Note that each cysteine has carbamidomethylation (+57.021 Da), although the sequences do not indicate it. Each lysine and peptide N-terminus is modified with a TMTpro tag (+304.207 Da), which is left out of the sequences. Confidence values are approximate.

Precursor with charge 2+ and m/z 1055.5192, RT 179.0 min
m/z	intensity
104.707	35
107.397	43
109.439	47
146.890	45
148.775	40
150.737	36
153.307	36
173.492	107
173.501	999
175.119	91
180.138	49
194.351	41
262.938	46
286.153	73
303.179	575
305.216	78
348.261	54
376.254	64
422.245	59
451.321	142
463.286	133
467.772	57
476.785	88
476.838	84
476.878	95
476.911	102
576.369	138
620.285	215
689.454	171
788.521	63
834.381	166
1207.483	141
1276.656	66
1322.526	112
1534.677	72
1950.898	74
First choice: ASLLVDEEDVDAMDQR
Confidence in the match: 0.99
Theoretical neutral mass: 2109.0221 Da
Error: +0.8 ppm
Intensity explained: 50%
Cleavages seen: 10 of 15
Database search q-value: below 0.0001
Protein match: Nuclear pore complex protein Nup98-Nup96 (Nup98, Q6PFD9)
Protein positions: 996-1011
Protein's organism: Mus musculus
Precursor neutral mass: 2109.024 Da
Residues whose order the peaks leave open: E7-D9, V10-D11, A12-D14
Marked peaks: y1 (175.119); y2-17 (286.153); y2 (303.179); tag ion (305.216); a1 (348.261); b1 (376.254); b2 (463.286); b3 (576.369); y5 (620.285); b4 (689.454); b5 (788.521); y7 (834.381); y10 (1207.483); b9 (1276.656); y11 (1322.526); y13 (1534.677)

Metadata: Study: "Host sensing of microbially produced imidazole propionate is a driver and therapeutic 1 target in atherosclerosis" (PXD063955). Species sampled: Mus musculus. Proteins were digested with trypsin. The instrument was Orbitrap Fusion, and the fragmentation method was HCD.